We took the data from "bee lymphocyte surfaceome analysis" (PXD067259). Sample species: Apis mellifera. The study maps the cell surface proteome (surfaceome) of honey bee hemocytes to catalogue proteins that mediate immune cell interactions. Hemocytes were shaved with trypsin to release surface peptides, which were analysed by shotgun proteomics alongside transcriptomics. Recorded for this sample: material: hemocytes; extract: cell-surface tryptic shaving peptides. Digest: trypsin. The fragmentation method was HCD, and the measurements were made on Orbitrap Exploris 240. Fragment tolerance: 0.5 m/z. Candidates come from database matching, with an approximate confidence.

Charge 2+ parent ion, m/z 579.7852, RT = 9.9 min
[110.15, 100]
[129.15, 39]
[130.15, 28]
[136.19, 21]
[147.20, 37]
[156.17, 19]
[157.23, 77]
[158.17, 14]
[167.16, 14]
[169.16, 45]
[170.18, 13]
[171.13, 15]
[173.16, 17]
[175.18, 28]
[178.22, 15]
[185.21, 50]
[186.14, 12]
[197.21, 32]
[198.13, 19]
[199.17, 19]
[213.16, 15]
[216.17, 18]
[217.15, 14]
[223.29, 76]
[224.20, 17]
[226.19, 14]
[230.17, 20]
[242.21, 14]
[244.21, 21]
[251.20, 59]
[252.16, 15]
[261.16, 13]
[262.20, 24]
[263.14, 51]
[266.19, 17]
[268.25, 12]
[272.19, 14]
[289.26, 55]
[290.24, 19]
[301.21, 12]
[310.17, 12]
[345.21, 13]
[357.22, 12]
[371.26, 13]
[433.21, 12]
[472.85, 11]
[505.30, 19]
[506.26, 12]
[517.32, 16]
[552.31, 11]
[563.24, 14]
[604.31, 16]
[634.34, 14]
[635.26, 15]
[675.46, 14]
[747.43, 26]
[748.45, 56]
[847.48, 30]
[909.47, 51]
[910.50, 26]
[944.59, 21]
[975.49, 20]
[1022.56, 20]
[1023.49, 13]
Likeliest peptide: AGSPVLENEDK
Estimated probability: 0.90
Monoisotopic mass: 1157.5564 Da
Error: -0.5 ppm
Bonds covered: 7 of 10
Source protein: NADPH--cytochrome P450 reductase (LOC724870, A0A7M7H363)
Position in protein: 17-27
Neutral mass: 1157.556 Da
Specificity: one end was not made by the enzyme
Residues the ladder does not order: A1-G2, P4-V5, N8-E9
Peak assignments: 129.15 -> b2, 147.20 -> y1, 747.43 -> y6, 262.20 -> y2, 244.21 -> y2-18, 505.30 -> y4, 216.17 -> b3, 634.34 -> y5